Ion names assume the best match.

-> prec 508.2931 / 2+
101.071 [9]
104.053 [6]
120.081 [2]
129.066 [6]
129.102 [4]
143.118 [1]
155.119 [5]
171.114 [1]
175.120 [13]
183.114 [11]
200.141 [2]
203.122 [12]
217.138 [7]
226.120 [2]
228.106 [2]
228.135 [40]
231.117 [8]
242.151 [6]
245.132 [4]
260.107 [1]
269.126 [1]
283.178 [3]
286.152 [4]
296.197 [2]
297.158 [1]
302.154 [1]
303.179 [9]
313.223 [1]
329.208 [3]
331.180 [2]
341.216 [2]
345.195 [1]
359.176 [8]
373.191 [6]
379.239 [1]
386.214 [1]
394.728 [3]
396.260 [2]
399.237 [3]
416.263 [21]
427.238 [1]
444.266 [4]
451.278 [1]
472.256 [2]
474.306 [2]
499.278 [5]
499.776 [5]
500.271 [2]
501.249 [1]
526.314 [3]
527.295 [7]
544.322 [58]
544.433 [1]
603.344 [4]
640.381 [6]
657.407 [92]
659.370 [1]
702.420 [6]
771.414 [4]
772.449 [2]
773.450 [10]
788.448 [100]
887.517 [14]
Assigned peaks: 101.071 is a(2), 104.053 is immonium M, 129.066 is b(2), 143.118 is int(AV-CO), 171.114 is int(AV), 175.120 is y(1), 200.141 is a(3), 203.122 is int(VM-CO), 217.138 is int(ML-CO), 228.135 is b(3), 231.117 is int(VM), 242.151 is int(LQ), 245.132 is int(ML), 286.152 is y(2)-NH3, 302.154 is int(AVM), 303.179 is y(2), 329.208 is y(5)++, 331.180 is a(4), 359.176 is b(4), 373.191 is int(MLQ), 386.214 is y(6)-NH3++, 394.728 is y(6)++, 399.237 is y(3)-NH3, 416.263 is y(3), 444.266 is y(7)++, 472.256 is b(5), 499.776 is parent-NH3++, 526.314 is y(4)-H2O, 527.295 is y(4)-NH3, 544.322 is y(4), 640.381 is y(5)-NH3, 657.407 is y(5), 771.414 is y(6)-NH3, 788.448 is y(6), 887.517 is y(7)
Peptide: GAVMLQIQR (0.99)
Calculated monoisotopic mass: 1014.5644 Da
Bonds covered: 7 of 8
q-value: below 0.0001
From protein: Probable periplasmic serine endoprotease DegP-like (DVU_1468, Q72C16)
Protein positions: 459-467
Measured neutral mass: 1014.572 Da

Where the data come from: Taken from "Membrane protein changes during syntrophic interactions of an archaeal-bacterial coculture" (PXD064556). The study covers Nitratidesulfovibrio vulgaris str. Hildenborough and Methanococcus maripaludis S2. Experimental condition: material: whole cells; medium: CCMA medium, anaerobic, 37 °C; time: stationary phase. The digest was prepared with trypsin. MS/MS on Orbitrap Exploris 480, fragmentation by HCD.